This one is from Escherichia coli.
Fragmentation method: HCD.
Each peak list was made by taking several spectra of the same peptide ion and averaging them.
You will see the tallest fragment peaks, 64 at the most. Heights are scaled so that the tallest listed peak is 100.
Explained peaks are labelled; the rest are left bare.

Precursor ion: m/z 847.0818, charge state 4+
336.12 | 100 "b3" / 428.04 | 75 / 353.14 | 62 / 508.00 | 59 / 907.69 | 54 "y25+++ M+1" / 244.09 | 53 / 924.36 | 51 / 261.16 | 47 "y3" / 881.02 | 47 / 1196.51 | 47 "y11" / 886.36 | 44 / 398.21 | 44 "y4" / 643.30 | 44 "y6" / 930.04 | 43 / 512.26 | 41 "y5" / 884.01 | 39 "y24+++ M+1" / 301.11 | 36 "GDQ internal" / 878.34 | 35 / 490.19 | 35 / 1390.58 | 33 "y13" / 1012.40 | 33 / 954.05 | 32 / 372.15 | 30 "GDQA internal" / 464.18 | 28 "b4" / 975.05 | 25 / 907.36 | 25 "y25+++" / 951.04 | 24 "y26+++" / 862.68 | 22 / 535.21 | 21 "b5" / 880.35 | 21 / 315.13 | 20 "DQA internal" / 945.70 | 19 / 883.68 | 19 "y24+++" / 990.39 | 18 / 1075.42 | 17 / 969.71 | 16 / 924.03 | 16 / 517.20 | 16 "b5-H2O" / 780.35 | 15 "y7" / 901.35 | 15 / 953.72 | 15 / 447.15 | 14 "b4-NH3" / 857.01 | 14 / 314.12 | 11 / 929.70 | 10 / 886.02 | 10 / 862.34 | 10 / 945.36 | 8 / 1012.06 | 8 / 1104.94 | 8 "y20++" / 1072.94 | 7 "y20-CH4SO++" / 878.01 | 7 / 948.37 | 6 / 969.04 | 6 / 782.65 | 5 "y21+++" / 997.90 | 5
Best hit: YGDQAMAGMDHSQM[Oxidation]MGHMGHGNMNHMNHGGK
Assignment confidence: very low
Not ruled out: YGDQAMAGMDHSQMM[Oxidation]GHMGHGNMNHMNHGGK (very low); YGDQAMAGMDHSQMMGHM[Oxidation]GHGNMNHMNHGGK (very low); YGDQAMAGM[Oxidation]DHSQMMGHMGHGNMNHMNHGGK (very low)
The fragments leave the site open.